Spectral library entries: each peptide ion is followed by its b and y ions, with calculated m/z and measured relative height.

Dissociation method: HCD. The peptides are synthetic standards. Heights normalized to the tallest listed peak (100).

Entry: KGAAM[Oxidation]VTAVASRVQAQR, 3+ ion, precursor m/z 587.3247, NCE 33
175.119 Th, 78 <y1>
186.124 Th, 15 <b2>
238.120 Th, 3 <b5^2>
257.161 Th, 18 <b3>
303.178 Th, 6 <y2>
328.198 Th, 15 <b4>
338.178 Th, 3 <b7^2>
374.215 Th, 8 <y3>
379.225 Th, 5 <y6^2>
422.741 Th, 4 <y7^2>
458.260 Th, 9 <y8^2>
458.750 Th, 4 <b10^2>
475.233 Th, 4 <b5>
502.266 Th, 10 <b11^2>
502.273 Th, 10 <y4>
507.794 Th, 13 <y9^2>
543.312 Th, 40 <y10^2>
574.302 Th, 6 <b6>
580.316 Th, 5 <b12^2>
593.836 Th, 78 <y11^2>
643.370 Th, 77 <y12^2>
675.349 Th, 3 <b7>
693.880 Th, 5 <b14^2>
716.888 Th, 25 <y13^2>
729.398 Th, 7 <b15^2>
746.387 Th, 9 <b8>
752.407 Th, 21 <y14^2>
787.925 Th, 20 <y15^2>
793.428 Th, 8 <b16^2>
816.436 Th, 100 <y16^2>
845.455 Th, 3 <b9>

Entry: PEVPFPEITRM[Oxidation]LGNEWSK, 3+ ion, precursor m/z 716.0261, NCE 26
147.113 Th, 1 <y1>
227.103 Th, 53 <b2>
234.145 Th, 2 <y2>
326.171 Th, 39 <b3>
420.224 Th, 2 <y3>
423.224 Th, 1 <b4>
570.292 Th, 1 <b5>
675.845 Th, 1 <y11^2>
720.331 Th, 1 <y6>
788.893 Th, 12 <y13^2>
833.415 Th, 1 <y7>
862.427 Th, 4 <y14^2>
863.927 Th, 1 <b15^2>
910.954 Th, 100 <y15^2>
960.488 Th, 20 <y16^2>
1025.009 Th, 4 <y17^2>

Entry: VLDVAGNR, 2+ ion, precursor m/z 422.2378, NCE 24
175.119 Th, 27 <y1>
213.160 Th, 27 <b2>
328.187 Th, 17 <b3>
346.183 Th, 15 <y3>
417.220 Th, 31 <y4>
516.289 Th, 18 <y5>
631.316 Th, 100 <y6>
744.400 Th, 18 <y7>

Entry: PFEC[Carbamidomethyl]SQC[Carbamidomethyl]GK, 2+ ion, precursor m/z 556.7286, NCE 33
147.113 Th, 66 <y1>
204.134 Th, 17 <y2>
245.128 Th, 58 <b2>
364.165 Th, 39 <y3>
374.171 Th, 19 <b3>
492.223 Th, 12 <y4>
579.255 Th, 23 <y5>
739.286 Th, 67 <y6>
868.329 Th, 100 <y7>
1015.397 Th, 98 <y8>

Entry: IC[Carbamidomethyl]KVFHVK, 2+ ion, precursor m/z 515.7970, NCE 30
147.113 Th, 35 <y1>
246.181 Th, 27 <y2>
274.122 Th, 42 <b2>
379.240 Th, 5 <y6^2>
383.240 Th, 21 <y3>
393.210 Th, 9 <b6^2>
402.217 Th, 6 <b3>
442.744 Th, 6 <b7^2>
459.255 Th, 100 <y7^2>
501.285 Th, 13 <b4>
530.309 Th, 29 <y4>
629.377 Th, 40 <y5>
648.354 Th, 4 <b5>
757.472 Th, 78 <y6>
785.413 Th, 15 <b6>
884.481 Th, 11 <b7>
917.503 Th, 34 <y7>

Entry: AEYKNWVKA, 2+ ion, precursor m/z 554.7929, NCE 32
201.087 Th, 55 <b2>
218.150 Th, 100 <y2>
317.218 Th, 8 <y3>
364.150 Th, 5 <b3>
373.221 Th, 4 <y6^2>
396.687 Th, 3 <b6^2>
454.753 Th, 48 <y7^2>
492.245 Th, 6 <b4>
503.298 Th, 7 <y4>
510.269 Th, 15 <b8^2>
519.274 Th, 25 <y8^2>
606.288 Th, 20 <b5>
617.341 Th, 28 <y5>
745.436 Th, 30 <y6>
792.367 Th, 42 <b6>
891.436 Th, 36 <b7>
908.499 Th, 47 <y7>
1037.542 Th, 6 <y8>

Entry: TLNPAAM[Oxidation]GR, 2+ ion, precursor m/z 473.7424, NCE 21
175.119 Th, 1 <y1>
215.139 Th, 51 <b2>
232.140 Th, 1 <y2>
261.129 Th, 1 <y5^2>
309.655 Th, 18 <y6^2>
329.182 Th, 30 <b3>
366.677 Th, 80 <y7^2>
379.176 Th, 2 <y3>
423.219 Th, 3 <y8^2>
426.235 Th, 1 <b4>
450.213 Th, 6 <y4>
497.272 Th, 1 <b5>
521.250 Th, 5 <y5>
618.303 Th, 100 <y6>
732.346 Th, 64 <y7>

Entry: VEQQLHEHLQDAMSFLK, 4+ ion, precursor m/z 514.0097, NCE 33
147.113 Th, 100 <y1>
229.118 Th, 39 <b2>
260.197 Th, 57 <y2>
357.177 Th, 14 <b3>
407.265 Th, 19 <y3>
440.220 Th, 6 <y11^3>
453.221 Th, 14 <b11^3>
494.297 Th, 57 <y4>
501.244 Th, 13 <b8^2>
526.776 Th, 5 <y9^2>
566.287 Th, 14 <y14^3>
595.305 Th, 14 <y10^2>
636.309 Th, 22 <b16^3>
659.827 Th, 12 <y11^2>
679.328 Th, 54 <b11^2>
696.375 Th, 54 <y6>
714.847 Th, 22 <b12^2>
728.356 Th, 42 <y12^2>
784.898 Th, 29 <y13^2>
811.402 Th, 60 <y7>
848.927 Th, 6 <y14^2>
939.460 Th, 36 <y8>
1052.544 Th, 16 <y9>
1189.603 Th, 12 <y10>
1318.646 Th, 5 <y11>

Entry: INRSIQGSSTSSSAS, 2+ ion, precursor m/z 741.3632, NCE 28
106.050 Th, 5 <y1>
177.087 Th, 31 <y2>
228.134 Th, 4 <b2>
264.119 Th, 20 <y3>
351.151 Th, 22 <y4>
384.235 Th, 15 <b3>
428.735 Th, 3 <b8^2>
438.183 Th, 20 <y5>
471.267 Th, 9 <b4>
472.251 Th, 3 <b9^2>
522.775 Th, 12 <b10^2>
539.231 Th, 10 <y6>
566.291 Th, 19 <b11^2>
584.352 Th, 56 <b5>
609.807 Th, 14 <b12^2>
653.323 Th, 25 <b13^2>
688.842 Th, 26 <b14^2>
712.410 Th, 100 <b6>
713.295 Th, 4 <y8>
769.432 Th, 19 <b7>
770.316 Th, 22 <y9>
856.464 Th, 47 <b8>
898.375 Th, 15 <y10>
943.496 Th, 31 <b9>
1011.459 Th, 3 <y11>
1044.543 Th, 45 <b10>
1131.575 Th, 41 <b11>
1218.607 Th, 32 <b12>
1254.592 Th, 6 <y13>
1305.639 Th, 17 <b13>

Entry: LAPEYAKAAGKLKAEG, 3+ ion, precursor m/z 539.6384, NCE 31
185.128 Th, 23 <b2>
276.119 Th, 1 <y3>
351.711 Th, 1 <y7^2>
387.229 Th, 2 <y8^2>
404.214 Th, 3 <y4>
422.748 Th, 3 <y9^2>
486.795 Th, 2 <y10^2>
517.298 Th, 3 <y5>
522.314 Th, 6 <y11^2>
603.846 Th, 31 <y12^2>
668.367 Th, 22 <y13^2>
702.414 Th, 6 <y7>
716.893 Th, 100 <y14^2>
752.412 Th, 12 <y15^2>
773.452 Th, 5 <y8>
844.489 Th, 5 <y9>
972.584 Th, 2 <y10>
1043.621 Th, 2 <y11>
1206.684 Th, 1 <y12>

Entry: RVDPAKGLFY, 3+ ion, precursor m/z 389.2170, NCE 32
182.081 Th, 60 <y1>
256.177 Th, 8 <b2>
329.150 Th, 3 <y2>
362.709 Th, 12 <b7^2>
371.204 Th, 100 <b3>
419.251 Th, 8 <b8^2>
468.257 Th, 7 <b4>
539.294 Th, 30 <b5>
627.350 Th, 3 <y5>
667.389 Th, 16 <b6>
724.410 Th, 10 <b7>